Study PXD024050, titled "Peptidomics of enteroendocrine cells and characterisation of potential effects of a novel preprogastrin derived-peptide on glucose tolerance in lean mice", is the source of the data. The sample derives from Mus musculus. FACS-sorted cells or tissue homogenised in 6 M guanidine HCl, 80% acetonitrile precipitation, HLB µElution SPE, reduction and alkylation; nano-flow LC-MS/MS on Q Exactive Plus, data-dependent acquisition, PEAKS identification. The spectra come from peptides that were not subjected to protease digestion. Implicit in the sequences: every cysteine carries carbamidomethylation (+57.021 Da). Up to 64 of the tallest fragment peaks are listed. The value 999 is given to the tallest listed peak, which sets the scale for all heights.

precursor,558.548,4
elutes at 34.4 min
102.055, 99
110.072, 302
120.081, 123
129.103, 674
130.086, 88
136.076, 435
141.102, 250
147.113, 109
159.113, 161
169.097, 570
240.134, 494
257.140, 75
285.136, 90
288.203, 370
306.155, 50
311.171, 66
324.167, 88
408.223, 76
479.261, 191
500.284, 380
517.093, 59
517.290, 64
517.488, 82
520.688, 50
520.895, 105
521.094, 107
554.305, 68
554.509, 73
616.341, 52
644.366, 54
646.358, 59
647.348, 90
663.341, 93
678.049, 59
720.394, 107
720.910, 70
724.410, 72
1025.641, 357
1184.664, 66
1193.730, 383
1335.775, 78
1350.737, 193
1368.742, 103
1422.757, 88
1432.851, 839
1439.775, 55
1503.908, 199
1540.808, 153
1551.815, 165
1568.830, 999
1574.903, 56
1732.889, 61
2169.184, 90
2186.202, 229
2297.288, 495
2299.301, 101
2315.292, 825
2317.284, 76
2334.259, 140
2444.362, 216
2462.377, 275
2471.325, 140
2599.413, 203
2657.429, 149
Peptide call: AAAERRRLYPPSAEYPDLR 90%
Theoretical neutral mass: 2230.1607 Da; Intensity explained: 25%; Cleavages seen: 7 of 18; From protein: Creatine kinase U-type, mitochondrial (Ckmt1, P30275); Residues: 40-58; Taxon: Mus musculus; Order taken from the database: A1-R5, R6-P10, P11-S12, P16-D17, L18-R19
Fragment annotation: 288.203 [y2], 500.284 [y4], 663.341 [y5], 1732.889 [y14], 1184.664 [b10], 1368.742 [b12], 1439.775 [b13], 720.394 [b13++], 1568.830 [b14], 1350.737 [b12-H2O], 1422.757 [b13-NH3], 1551.815 [b14-NH3], 102.055 [E immonium], 136.076 [Y immonium]